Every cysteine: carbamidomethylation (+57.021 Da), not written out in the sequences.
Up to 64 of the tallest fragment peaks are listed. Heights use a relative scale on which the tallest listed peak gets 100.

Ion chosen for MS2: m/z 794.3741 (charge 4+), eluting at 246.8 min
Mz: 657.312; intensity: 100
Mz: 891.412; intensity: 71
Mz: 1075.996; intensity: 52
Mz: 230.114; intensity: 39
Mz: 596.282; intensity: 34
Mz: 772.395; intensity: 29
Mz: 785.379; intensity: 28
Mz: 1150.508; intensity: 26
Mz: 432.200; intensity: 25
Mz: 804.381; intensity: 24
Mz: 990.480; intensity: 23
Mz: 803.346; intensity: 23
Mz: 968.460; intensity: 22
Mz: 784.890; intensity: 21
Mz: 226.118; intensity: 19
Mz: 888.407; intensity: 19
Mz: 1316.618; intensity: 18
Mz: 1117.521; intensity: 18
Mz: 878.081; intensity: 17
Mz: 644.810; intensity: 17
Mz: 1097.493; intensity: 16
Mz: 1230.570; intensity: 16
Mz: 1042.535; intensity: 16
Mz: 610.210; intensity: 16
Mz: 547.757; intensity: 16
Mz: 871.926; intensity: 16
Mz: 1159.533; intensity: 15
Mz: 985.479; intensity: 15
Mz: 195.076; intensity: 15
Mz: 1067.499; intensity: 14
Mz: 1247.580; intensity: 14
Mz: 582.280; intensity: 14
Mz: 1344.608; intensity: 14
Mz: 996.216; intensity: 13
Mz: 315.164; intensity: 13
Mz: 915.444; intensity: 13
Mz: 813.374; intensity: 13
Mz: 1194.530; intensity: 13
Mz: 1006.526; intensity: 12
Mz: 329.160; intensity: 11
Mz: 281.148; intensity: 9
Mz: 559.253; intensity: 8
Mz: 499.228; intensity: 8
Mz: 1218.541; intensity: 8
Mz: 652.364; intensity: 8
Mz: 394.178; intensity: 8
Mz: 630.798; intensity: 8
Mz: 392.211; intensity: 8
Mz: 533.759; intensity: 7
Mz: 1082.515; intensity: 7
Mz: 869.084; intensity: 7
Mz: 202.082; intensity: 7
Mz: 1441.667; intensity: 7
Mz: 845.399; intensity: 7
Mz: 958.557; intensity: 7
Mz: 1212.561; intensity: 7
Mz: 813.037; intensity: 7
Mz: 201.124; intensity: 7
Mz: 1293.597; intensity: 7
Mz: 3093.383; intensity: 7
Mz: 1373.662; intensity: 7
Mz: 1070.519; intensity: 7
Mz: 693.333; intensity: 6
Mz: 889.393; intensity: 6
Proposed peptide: AEPVSFYTQPFSHYGQALCVSFPQPCR via the M+1 peak
Estimated probability: 0.85
Share of listed intensity explained: 33%
Cleavages seen: 7 of 26
Order taken from the database: A1-Q9, P10-L18, P23-Q24, P25-R27
Interpreted peaks: 329.160: y5++ | 394.178: y6-NH3++ | 432.200: y3+ | 657.312: y5+ | 804.381: y6+ | 891.412: y7+ | 990.480: y8+ | 1075.996: y18++ | 1150.508: y9+ | 1316.618: y11-H2O+

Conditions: Sample: Homo sapiens. Which fragmentation method? HCD.